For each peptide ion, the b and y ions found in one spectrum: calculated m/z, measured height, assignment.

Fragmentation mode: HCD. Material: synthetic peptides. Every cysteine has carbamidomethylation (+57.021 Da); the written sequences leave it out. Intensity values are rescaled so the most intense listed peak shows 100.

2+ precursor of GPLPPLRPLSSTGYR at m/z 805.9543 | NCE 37
```
155.081 89 = b2
175.119 64 = y1
268.166 20 = b3
338.182 4 = y2
365.218 4 = b4
395.204 4 = y3
670.315 4 = y6
672.375 100 = y12^2
728.917 4 = y13^2
731.456 18 = b7
777.444 11 = y14^2
783.400 2 = y7
880.452 96 = y8
1216.705 2 = b12
1246.690 9 = y11
1273.726 4 = b13
1436.790 11 = b14
```

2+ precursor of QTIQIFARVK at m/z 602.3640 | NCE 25
```
147.113 79 = y1
230.114 32 = b2
246.181 14 = y2
343.198 14 = b3
471.256 30 = b4
473.319 30 = y4
487.811 35 = y8^2
529.311 14 = b9^2
538.335 13 = y9^2
620.388 100 = y5
733.472 53 = y6
861.531 75 = y7
974.615 59 = y8
```

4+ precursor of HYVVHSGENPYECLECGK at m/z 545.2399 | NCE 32
```
147.113 1 = y1
204.134 3 = y2
301.130 5 = b2
364.165 11 = y3
383.665 1 = y6^2
390.693 2 = b7^2
400.198 1 = b3
455.214 9 = b8^2
493.208 9 = y4
499.266 3 = b4
512.236 100 = b9^2
560.762 8 = b10^2
606.292 8 = y5
636.325 2 = b5
642.294 2 = b11^2
706.815 2 = b12^2
723.357 3 = b6
766.322 14 = y6
895.365 17 = y7
1023.464 3 = b9
1058.428 2 = y8
```

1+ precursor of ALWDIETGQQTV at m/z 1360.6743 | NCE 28
```
185.128 10 = b2
347.193 17 = y3
371.208 10 = b3
475.251 12 = y4
486.235 100 = b4
532.273 7 = y5
599.319 68 = b5
633.320 76 = y6
728.361 81 = b6
762.363 45 = y7
829.409 83 = b7
875.447 12 = y8
886.430 38 = b8
1014.489 77 = b9
1142.548 66 = b10
1176.553 12 = y10
1243.595 28 = b11
```

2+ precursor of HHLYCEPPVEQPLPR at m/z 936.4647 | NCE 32
```
175.119 6 = y1
272.172 6 = y2
275.125 71 = b2
388.209 14 = b3
482.309 9 = y4
551.273 10 = b4
610.367 18 = y5
711.303 4 = b5
739.410 4 = y6
840.346 16 = b6
867.935 25 = y14^2
935.531 7 = y8
1032.584 100 = y9
1161.626 14 = y10
1321.657 29 = y11
1484.720 64 = y12
1597.804 76 = y13
```

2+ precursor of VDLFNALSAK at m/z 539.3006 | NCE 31
```
147.113 6 = y1
215.103 59 = b2
218.150 6 = y2
305.182 26 = y3
328.187 22 = b3
375.711 2 = y7^2
418.266 15 = y4
432.253 11 = y8^2
489.303 19 = y5
603.346 80 = y6
750.414 100 = y7
773.419 4 = b7
863.499 70 = y8
978.525 65 = y9
```

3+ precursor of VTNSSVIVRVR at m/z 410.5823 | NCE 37
```
175.119 85 = y1
201.123 26 = b2
215.648 2 = y3^2
265.182 7 = y4^2
274.187 24 = y2
315.166 2 = b3
321.724 23 = y5^2
371.258 30 = y6^2
414.774 37 = y7^2
430.288 11 = y3
458.290 72 = y8^2
515.312 100 = y9^2
529.357 24 = y4
565.836 99 = y10^2
642.441 37 = y5
741.509 16 = y6
828.541 20 = y7
915.573 18 = y8
956.552 2 = b9
1029.616 1 = y9
```

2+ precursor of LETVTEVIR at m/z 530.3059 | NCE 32
```
175.119 8 = y1
243.134 45 = b2
288.203 4 = y2
344.182 11 = b3
387.271 9 = y3
516.314 12 = y4
617.362 64 = y5
716.430 24 = y6
817.478 100 = y7
946.520 15 = y8
```

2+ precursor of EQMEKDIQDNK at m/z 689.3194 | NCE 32
```
147.113 30 = y1
258.108 74 = b2
261.156 100 = y2
376.183 28 = y3
389.149 12 = b3
430.727 4 = y7^2
504.241 26 = y4
560.769 30 = y9^2
617.325 33 = y5
624.798 7 = y10^2
732.352 49 = y6
761.313 19 = b6
860.447 53 = y7
874.398 16 = b7
989.490 49 = y8
1002.456 7 = b8
1117.483 19 = b9
1120.530 67 = y9
1231.526 5 = b10
```

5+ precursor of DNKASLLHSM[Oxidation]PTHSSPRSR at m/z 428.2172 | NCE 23
```
345.188 12 = y6^2
413.718 50 = y7^2
420.203 25 = y11^3
465.890 100 = y12^3
503.584 12 = y13^3
512.768 25 = y9^2
570.290 25 = y15^3
629.325 12 = b6
```